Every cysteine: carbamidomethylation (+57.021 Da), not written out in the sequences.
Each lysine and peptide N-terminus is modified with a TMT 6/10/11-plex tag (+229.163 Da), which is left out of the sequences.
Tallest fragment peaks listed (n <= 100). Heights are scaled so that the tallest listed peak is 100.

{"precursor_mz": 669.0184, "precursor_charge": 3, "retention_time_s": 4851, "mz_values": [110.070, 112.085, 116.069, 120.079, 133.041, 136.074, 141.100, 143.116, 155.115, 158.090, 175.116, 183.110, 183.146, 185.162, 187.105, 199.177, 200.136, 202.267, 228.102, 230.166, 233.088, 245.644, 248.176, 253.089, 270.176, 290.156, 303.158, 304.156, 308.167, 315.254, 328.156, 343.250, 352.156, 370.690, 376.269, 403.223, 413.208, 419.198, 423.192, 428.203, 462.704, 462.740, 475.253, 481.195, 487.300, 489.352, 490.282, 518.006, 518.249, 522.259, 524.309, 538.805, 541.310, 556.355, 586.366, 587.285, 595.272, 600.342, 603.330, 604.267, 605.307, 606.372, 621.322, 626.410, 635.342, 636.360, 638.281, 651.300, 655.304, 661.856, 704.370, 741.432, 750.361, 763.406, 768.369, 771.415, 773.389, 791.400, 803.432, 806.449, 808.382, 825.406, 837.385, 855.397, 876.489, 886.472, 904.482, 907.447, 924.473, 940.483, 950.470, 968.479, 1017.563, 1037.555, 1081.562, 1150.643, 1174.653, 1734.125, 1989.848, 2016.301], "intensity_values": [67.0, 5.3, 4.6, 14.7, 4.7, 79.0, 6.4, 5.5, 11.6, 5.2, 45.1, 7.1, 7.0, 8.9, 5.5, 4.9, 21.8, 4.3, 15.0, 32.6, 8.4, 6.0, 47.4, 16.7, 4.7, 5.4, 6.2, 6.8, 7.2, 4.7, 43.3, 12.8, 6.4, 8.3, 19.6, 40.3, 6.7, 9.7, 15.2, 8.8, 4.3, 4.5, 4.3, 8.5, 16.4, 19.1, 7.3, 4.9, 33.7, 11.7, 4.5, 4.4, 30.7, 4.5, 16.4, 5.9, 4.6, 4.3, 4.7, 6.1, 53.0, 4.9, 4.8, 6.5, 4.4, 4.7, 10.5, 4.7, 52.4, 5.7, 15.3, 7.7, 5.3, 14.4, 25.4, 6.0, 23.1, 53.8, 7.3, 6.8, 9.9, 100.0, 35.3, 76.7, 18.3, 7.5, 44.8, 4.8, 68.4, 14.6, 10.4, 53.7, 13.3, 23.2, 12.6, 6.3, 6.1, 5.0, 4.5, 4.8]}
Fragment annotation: y1 175.116, y2 304.156, y3 403.223, y4 518.249, y5 655.304, y5^2+ 328.156, y7 825.406, y7^2+ 413.208, y8 924.473, y8^2+ 462.740, y9 1037.555, y10 1150.643, b1 343.250, b2 490.282, b3 605.307, b4 768.369, b5 855.397, b6 968.479, b7 1081.562, y1-17 158.090, y5-17 638.281, y7-17 808.382, y8-17 907.447, b3-64 541.310, b4-64 704.370, b4-18 750.361, b5-64 791.400, b5-18 837.385, b6-64 904.482, b6-18 950.470, b7-64 1017.563, a1 315.254, a6 940.483, internal HD 253.089, internal LVG 270.176, internal GIH 308.167, internal HDV 352.156, internal GIHD 423.192, internal HDVE 481.195, imm H 110.070, imm R-17 112.085, imm Y 136.074, tag ion 230.166
Best hit: LM[Oxidation]DYSLLVGIHDVER
Reliability: 99%
Chemical formula: C86[13C]4H146N21[15N]O27S
Precursor mass error: -10.9 ppm
Intensity explained: 70%
Bond coverage: 13 of 14
Measured neutral mass: 2004.033 Da
Order taken from the database: G9-I10

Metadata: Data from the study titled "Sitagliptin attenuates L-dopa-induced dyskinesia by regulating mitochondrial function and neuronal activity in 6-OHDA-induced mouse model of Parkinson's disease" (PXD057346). The sample originates from Mus musculus. Experimental condition: run type: fraction series; material: striatum; mixed conditions: vehicle + L-dopa and sitagliptin + L-dopa; fraction: fraction 03. The digesting enzyme was trypsin. Measured on Orbitrap Exploris 240 (HCD).